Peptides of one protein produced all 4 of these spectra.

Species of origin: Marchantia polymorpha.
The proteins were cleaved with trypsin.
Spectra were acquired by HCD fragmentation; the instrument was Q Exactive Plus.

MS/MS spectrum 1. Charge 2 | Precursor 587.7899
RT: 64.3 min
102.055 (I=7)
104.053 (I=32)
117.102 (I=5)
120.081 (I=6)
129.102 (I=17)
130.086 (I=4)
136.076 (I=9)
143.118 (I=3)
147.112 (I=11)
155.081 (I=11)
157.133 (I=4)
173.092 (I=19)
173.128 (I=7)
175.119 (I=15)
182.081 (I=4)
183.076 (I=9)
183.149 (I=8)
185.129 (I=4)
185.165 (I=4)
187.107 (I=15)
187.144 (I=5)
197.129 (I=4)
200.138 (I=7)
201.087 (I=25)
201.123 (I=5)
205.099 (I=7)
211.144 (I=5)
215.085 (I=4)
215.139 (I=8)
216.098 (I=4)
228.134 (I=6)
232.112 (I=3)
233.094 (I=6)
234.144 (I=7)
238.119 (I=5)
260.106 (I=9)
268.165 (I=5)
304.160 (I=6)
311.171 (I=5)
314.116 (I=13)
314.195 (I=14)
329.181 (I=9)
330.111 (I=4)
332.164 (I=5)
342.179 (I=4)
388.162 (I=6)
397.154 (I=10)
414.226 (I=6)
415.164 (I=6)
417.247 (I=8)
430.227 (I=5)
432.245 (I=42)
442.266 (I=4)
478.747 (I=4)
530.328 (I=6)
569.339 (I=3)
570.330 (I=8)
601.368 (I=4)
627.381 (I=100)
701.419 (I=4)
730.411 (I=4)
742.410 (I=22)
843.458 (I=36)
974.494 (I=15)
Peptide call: EAMTDPLLER - almost certain, 99%
Annotation:
175.119 y1
304.160 y2
417.247 y3
530.328 y4
627.381 y5
314.195 y5++
742.410 y6
843.458 y7
974.494 y8
201.087 b2
478.747 y8-H2O++
183.076 b2-H2O
314.116 b3-H2O
415.164 b4-H2O
102.055 a1
173.092 a2
183.149 internal PL-CO
205.099 internal MT-CO
211.144 internal PL
215.085 internal MT-H2O
233.094 internal MT
104.053 Imm-M

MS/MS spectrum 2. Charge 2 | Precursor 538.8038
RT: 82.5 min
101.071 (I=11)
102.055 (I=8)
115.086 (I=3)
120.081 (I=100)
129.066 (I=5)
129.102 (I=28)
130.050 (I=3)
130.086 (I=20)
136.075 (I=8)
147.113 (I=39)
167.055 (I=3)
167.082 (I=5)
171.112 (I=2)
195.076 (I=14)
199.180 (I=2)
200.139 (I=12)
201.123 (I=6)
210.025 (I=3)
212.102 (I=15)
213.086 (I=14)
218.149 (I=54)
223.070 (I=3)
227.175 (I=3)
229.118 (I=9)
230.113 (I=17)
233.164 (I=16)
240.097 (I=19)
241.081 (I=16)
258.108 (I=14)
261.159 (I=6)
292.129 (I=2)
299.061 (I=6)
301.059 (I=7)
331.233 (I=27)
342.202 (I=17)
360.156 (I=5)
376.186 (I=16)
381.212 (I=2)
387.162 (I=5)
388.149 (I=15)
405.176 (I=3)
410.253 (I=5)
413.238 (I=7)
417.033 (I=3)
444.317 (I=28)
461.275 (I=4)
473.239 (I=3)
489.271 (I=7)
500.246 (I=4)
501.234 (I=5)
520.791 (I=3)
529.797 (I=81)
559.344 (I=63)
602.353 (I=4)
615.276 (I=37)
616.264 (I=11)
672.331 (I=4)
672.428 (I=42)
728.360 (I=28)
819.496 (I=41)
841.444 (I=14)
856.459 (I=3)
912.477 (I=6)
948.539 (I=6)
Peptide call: QEFLDILAK - almost certain, 99%
Annotation:
147.113 y1
218.149 y2
331.233 y3
444.317 y4
559.344 y5
672.428 y6
819.496 y7
410.253 y7++
948.539 y8
258.108 b2
405.176 b3
129.102 y1-H2O
130.086 y1-NH3
200.139 y2-H2O
201.123 y2-NH3
240.097 b2-H2O
241.081 b2-NH3
387.162 b3-H2O
388.149 b3-NH3
500.246 b4-H2O
501.234 b4-NH3
615.276 b5-H2O
616.264 b5-NH3
728.360 b6-H2O
841.444 b7-H2O
912.477 b8-H2O
101.071 a1
230.113 a2
529.797 prec-H2O++
199.180 internal IL-CO
227.175 internal IL
229.118 internal LD
233.164 internal FL-CO
261.159 internal FL
342.202 internal LDI
376.186 internal FLD
413.238 internal DILA
489.271 internal FLDI
102.055 Imm-E
120.081 Imm-F

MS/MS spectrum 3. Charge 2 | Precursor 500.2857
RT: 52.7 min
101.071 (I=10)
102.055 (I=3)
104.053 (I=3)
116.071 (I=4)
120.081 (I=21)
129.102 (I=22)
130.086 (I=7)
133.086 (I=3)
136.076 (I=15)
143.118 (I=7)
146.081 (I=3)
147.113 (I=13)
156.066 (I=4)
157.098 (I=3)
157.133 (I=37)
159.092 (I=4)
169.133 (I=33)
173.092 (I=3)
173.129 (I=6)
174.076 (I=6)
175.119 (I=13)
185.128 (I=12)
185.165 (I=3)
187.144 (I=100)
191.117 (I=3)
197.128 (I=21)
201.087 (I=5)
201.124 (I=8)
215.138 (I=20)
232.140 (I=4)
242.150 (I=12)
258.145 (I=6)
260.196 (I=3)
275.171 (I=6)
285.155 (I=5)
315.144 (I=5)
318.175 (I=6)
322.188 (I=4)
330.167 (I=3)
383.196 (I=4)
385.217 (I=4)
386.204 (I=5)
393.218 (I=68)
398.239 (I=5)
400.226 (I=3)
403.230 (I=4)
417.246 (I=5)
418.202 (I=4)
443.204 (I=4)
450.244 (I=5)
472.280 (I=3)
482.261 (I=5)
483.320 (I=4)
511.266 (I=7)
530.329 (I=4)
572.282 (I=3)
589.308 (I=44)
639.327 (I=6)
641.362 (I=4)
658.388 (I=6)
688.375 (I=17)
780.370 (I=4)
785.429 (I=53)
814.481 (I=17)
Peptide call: TLPVWQQK - almost certain, 99%
Annotation:
147.113 y1
275.171 y2
403.230 y3
589.308 y4
688.375 y5
785.429 y6
393.218 y6++
215.138 b2
129.102 y1-H2O
130.086 y1-NH3
258.145 y2-NH3
385.217 y3-H2O
386.204 y3-NH3
572.282 y4-NH3
197.128 b2-H2O
187.144 a2
315.144 internal WQ
443.204 internal WQQ
511.266 internal PVWQ
639.327 internal PVWQQ
101.071 Imm-Q
159.092 Imm-W
Another precursor seems to contribute: AIGVQLVNGK, 2+, precursor 499.80. Ions: b2 185.128, b3 242.150, y3 318.175, y4 417.246, y5 530.329, y6 658.388, y8 814.481

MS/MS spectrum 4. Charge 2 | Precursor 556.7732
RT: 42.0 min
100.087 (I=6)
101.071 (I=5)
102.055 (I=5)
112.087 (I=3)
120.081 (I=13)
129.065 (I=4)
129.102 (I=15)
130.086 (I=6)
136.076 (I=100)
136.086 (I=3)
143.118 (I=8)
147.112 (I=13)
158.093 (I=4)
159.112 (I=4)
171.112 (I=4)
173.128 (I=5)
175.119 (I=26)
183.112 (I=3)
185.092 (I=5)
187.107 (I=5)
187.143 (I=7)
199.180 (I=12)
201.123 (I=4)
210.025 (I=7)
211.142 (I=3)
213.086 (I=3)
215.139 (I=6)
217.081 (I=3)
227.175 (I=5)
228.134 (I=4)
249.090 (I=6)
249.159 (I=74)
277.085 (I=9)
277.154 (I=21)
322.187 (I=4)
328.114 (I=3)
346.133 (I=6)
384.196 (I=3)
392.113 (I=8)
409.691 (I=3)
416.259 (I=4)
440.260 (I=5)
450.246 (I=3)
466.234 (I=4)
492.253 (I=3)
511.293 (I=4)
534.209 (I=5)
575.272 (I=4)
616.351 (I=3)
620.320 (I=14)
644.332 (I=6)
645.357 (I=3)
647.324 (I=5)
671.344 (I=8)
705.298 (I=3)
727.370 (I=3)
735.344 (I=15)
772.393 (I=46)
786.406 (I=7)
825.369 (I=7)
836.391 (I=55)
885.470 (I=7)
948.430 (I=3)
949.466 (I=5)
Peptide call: YLTDGM[Oxidation]LQR - almost certain, 99%
Annotation:
175.119 y1
416.259 y3
620.320 y5
735.344 y6
836.391 y7
949.466 y8
277.154 b2
158.093 y1-NH3
671.344 y6-CH4SO
772.393 y7-CH4SO
409.691 y7-H2O++
466.234 y8-H2O++
249.159 a2
187.143 internal LT-CO
215.139 internal LT
217.081 internal TD
101.071 Imm-Q
112.087 Imm-R-NH3
136.076 Imm-Y

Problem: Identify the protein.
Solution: RNA helicase (AXG93_3253s1250, A0A176WPP0).

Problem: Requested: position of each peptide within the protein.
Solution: TLPVWQQK (54-61), QEFLDILAK (62-70), YLTDGMLQR (151-159), EAMTDPLLER (160-169).

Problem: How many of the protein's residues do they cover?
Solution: That is 36 of 714 residues, so 5%.